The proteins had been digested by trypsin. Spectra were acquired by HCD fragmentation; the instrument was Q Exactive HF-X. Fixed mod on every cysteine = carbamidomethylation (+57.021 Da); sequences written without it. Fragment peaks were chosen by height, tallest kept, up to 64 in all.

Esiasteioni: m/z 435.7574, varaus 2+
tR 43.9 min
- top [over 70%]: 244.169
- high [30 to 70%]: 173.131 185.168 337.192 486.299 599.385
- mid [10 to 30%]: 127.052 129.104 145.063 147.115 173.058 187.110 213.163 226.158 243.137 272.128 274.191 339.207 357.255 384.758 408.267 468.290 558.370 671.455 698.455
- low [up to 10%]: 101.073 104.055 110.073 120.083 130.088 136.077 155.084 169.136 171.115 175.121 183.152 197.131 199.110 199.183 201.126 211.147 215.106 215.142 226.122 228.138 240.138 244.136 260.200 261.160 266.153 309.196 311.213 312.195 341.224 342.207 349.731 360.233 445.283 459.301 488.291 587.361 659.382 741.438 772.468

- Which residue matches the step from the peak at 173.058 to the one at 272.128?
  The residue matching the gap of 99.070 is valine (V), residue mass 99.068.

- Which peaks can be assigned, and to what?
    129.10 y1-18
  130.09 y1-17
  145.06 a2
  147.12 y1
  173.06 b2
  226.16 y2-18
  244.14 a3
  244.17 y2
  272.13 b3
  342.21 int VIE
  349.73 y6^2
  357.26 y3
  468.29 y4-18
  486.30 y4
  599.39 y5
  698.46 y6

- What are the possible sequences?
  GDVIELPK (99%)